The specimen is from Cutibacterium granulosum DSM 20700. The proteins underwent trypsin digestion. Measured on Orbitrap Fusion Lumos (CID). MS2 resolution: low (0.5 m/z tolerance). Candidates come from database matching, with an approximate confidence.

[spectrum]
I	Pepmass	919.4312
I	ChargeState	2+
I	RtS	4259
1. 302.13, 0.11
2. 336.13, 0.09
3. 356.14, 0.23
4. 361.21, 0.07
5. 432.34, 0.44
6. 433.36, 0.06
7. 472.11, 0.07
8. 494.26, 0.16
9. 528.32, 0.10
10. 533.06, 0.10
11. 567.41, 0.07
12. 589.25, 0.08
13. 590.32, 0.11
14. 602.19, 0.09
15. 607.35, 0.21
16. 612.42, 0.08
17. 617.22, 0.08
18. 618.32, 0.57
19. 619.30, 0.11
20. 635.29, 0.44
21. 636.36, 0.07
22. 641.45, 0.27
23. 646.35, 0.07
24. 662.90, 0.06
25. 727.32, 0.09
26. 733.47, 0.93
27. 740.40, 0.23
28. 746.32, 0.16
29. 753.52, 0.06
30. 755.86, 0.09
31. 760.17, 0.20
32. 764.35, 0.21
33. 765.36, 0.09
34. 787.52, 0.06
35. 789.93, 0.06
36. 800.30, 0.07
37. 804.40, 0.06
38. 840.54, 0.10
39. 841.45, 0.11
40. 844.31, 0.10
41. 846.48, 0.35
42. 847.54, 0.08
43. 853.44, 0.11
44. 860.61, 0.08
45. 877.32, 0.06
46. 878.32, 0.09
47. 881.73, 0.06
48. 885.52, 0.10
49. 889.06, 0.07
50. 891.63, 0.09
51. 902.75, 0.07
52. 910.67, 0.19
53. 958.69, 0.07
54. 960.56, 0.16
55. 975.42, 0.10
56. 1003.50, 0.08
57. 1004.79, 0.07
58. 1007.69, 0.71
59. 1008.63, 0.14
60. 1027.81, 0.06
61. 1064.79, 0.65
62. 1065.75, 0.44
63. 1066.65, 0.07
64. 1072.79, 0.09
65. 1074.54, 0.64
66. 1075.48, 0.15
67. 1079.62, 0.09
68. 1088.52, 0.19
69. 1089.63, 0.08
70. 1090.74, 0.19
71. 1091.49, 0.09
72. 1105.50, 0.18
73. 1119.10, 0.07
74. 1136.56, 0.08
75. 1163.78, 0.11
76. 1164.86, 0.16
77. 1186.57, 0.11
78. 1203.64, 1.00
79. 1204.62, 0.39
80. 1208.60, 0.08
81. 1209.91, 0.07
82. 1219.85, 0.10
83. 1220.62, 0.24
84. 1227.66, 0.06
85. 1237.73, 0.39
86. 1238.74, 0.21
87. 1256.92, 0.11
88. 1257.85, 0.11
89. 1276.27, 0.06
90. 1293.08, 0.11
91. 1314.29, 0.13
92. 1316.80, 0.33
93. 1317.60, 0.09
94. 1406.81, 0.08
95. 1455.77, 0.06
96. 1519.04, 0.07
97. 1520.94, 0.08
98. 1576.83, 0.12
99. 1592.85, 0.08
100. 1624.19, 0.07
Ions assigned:
  361.21 y3 +VSR
  432.34 y4 +A
  618.32 y5 +W
  733.47 y6 +D
  846.48 y7 +I
  960.56 y8 +N
  1074.54 y9 +N
  1203.64 y10 +E
  1316.80 y11 +L
  336.13 b3 +YGD
  635.29 b5 +WL
  764.35 b6 +E
  878.32 b7 +N
  1105.50 b9 +NI
  1220.62 b10 +D
  1576.83 b13 +WAV
  1186.57 y10-NH3
  617.22 b5-H2O
  746.32 b6-H2O
  975.42 b8-NH3
  1088.52 b9-NH3
  494.26 a4
  607.35 a5
  910.67 precursor-H2O^2
  433.36 y4 iso1
  619.30 y5 iso1
  636.36 b5 iso1
  765.36 b6 iso1
  847.54 y7 iso1
  1075.48 y9 iso1
  1089.63 b9-NH3 iso1
  1204.62 y10 iso1
  1317.60 y11 iso1
Sequence: YGDWLENNIDWAVSR (prob. 99%)
Explained intensity: 49%; Cleavages seen: 11 of 14; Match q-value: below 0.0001; Species: Cutibacterium granulosum; Precursor neutral mass: 1836.848 Da